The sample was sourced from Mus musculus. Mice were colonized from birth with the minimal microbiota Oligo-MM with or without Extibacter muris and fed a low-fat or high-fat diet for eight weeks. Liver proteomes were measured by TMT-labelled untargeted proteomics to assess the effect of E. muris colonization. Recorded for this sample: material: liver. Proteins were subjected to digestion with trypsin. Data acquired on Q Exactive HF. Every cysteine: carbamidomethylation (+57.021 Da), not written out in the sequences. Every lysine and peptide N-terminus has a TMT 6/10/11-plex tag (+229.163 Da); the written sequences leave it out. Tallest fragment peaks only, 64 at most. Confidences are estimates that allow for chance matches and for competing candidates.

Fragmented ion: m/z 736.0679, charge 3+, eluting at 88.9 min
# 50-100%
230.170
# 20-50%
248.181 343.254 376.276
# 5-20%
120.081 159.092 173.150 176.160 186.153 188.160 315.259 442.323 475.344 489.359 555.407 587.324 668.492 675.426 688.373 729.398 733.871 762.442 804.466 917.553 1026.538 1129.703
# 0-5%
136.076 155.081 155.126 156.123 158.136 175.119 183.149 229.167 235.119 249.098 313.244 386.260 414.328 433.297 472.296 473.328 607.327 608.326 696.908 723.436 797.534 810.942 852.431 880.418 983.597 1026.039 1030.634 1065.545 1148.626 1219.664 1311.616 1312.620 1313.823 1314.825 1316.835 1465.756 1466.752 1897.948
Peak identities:
159.092: immonium W
230.170: cleaved tag
315.259: a1
343.254: b1
376.276: y1
472.296: b2
475.344: y2
587.324: b3
688.373: b4
723.436: y4-NH3
1148.626: y8
1219.664: y9
Candidates:
1. LEDTLWAGLTDQHVK with a sodium ion in place of a proton (+21.982 Da); the site is not settled: 90%
Source protein: 3-ketoacyl-CoA thiolase, mitochondrial (Acaa2, Q8BWT1)
Location: 144-158
Organism: Mus musculus
Observed mass: 2205.182 Da